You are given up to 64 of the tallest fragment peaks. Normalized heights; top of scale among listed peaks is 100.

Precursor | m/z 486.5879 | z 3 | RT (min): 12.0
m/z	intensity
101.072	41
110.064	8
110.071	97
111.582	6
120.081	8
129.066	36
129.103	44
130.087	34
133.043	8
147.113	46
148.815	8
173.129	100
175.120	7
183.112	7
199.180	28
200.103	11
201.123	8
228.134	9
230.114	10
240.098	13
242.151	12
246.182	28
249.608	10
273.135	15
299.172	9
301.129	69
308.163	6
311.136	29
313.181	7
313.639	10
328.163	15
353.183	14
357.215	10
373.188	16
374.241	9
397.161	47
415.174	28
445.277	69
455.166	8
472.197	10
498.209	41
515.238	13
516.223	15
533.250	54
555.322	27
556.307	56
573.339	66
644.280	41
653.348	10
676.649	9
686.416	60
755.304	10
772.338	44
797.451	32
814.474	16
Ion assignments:
147.113  y1+
246.182  y2+
374.241  y3+
445.277  y4+
573.339  y5+
686.416  y6+
814.474  y7+
301.129  b2+
415.174  b3+
516.223  b4+
644.280  b5+
772.338  b6+
129.103  y1-H2O+
130.087  y1-NH3+
357.215  y3-NH3+
556.307  y5-NH3+
797.451  y7-NH3+
397.161  b3-H2O+
498.209  b4-H2O+
249.608  b4-H2O++
313.639  b5-H2O++
755.304  b6-NH3+
273.135  a2+
200.103  internal-QA
228.134  internal-QV
230.114  internal-TQ
242.151  internal-QL
299.172  internal-AQV
328.163  internal-QAQ
101.072  Q immonium
110.071  H immonium
Suggested sequence: HYNTQQLQAQVK - firm
Formula: C63H100N20O20
Calculated monoisotopic mass: 1456.7423 Da
Precursor error: -0.3 ppm
Cleavages seen: 10 of 11
Observed mass: 1456.742 Da

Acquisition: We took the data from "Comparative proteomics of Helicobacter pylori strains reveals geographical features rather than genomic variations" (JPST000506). Sample details: organism: Helicobacter pylori. The digesting enzyme was trypsin.